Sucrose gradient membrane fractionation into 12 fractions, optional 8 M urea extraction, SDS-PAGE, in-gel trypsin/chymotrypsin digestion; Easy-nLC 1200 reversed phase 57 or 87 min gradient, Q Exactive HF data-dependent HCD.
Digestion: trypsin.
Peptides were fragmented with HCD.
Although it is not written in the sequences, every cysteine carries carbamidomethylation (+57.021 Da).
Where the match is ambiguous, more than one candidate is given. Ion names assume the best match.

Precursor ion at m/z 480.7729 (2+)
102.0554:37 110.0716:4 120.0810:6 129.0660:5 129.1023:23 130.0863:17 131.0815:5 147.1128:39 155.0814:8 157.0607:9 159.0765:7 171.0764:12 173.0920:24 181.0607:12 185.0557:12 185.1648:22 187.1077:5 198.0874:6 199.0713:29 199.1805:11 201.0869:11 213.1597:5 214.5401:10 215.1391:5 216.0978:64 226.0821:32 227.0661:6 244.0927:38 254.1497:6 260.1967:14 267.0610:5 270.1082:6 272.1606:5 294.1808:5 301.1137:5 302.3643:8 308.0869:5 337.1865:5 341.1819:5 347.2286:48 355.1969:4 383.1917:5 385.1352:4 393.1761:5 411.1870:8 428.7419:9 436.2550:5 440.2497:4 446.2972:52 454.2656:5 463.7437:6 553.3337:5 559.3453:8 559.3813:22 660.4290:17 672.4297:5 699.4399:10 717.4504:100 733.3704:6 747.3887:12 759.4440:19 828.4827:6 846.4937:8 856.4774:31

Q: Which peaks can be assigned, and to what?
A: imm(E) (102.0554), y1-18 (129.1023), y1-17 (130.0863), internal-GT-28 (131.0815), y1 (147.1128), internal-GT (159.0765), internal-IV-28 (185.1648), internal-VS (187.1077), internal-IV (213.1597), y4-17^2 (215.1391), a2 (216.0978), b2-18 (226.0821), b2-17 (227.0661), b2 (244.0927), internal-GTI-18 (254.1497), y2 (260.1967), internal-GTI (272.1606), b3 (301.1137), y3 (347.2286), b4-17 (385.1352), y4 (446.2972), y5 (559.3813), y6 (660.4290), y7-18 (699.4399), y7 (717.4504), y8-18 (828.4827), y8 (846.4937)

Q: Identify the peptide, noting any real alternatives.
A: NEGTIVSLK
P(correct): 99%

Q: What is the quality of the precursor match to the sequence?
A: Taking 480.7717 as the calculated m/z, the error equals +2.6 ppm.

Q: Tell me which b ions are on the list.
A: b2 and b3.

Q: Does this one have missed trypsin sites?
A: Zero.

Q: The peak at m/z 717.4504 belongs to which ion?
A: m/z 717.4504 is due to y7, that is, the last 7 residues (GTIVSLK), charge 1+.